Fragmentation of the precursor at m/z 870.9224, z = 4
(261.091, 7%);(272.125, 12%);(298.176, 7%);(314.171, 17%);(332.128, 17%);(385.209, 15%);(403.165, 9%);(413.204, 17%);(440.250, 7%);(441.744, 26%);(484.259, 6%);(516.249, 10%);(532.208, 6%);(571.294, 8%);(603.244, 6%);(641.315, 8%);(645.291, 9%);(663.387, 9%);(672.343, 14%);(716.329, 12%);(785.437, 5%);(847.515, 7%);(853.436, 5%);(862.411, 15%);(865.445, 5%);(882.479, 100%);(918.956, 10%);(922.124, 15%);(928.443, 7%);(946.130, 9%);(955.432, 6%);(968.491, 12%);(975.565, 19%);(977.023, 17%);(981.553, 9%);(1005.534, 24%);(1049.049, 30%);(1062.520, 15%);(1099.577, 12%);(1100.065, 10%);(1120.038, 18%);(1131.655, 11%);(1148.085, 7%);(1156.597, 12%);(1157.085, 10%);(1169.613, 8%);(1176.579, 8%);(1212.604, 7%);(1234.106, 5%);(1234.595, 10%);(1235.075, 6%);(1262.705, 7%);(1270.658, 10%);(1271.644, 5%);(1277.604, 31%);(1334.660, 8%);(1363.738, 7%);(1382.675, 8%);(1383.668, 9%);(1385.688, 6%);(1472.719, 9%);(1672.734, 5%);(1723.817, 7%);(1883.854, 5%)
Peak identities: {"882.48": "y8", "1277.60": "y25^2", "441.74": "y8^2", "1120.04": "y22^2", "413.20": "int. PISD", "314.17": "b3", "332.13": "int. EAM", "922.12": "y27^3", "385.21": "b4", "862.41": "y17^2", "1062.52": "y21^2", "672.34": "y6", "716.33": "b7", "272.13": "int. AEA", "968.49": "y19^2", "918.96": "y18^2", "1270.66": "y12", "516.25": "b5", "403.17": "int. AEAM", "981.55": "y9", "645.29": "b6", "1472.72": "y14", "1176.58": "y23^2", "1382.68": "y27^2", "571.29": "y5", "641.32": "int. PISDID", "1169.61": "y11", "261.09": "int. ME", "1723.82": "y17", "298.18": "int. PIS", "1385.69": "y13", "484.26": "y4", "865.45": "y8-17"}
Best candidate: LAEAMEAPISDIDGMVIGGHSDTGMVPLTSHATR picked at isotope +1, very likely, 90%
Modified residues: none | Bonds covered: 21 of 33 | Measured neutral mass: 3479.660 Da (M+1 peak) | Residues the ladder does not order: L1-E3, P8-I9, S10-D11, G14-M15, G18-H20, G24-M25, P27-L28, H31-R34
Further peaks fit a co-eluting peptide: GIENTSGPLGQGHTMGVGAAIAANFLK (3+, m/z 871.12): y6 663.39, y10 975.57, y12 1131.66, y14 1363.74

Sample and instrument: Species sampled: Maribacter sp. MAR_2009_72. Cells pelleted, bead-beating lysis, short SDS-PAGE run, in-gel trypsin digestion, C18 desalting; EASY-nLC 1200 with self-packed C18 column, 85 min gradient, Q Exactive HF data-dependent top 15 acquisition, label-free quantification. Sample details: strain: MAR_2009_72 (DSM 29384); material: cells; medium: HaHa_100V with 0.3 g/L casamino acids; treatment: galactose; dose: 2 g/L; time: harvest at OD600 0.25. The proteins underwent trypsin digestion. The instrument was Q Exactive HF, and the fragmentation method was HCD.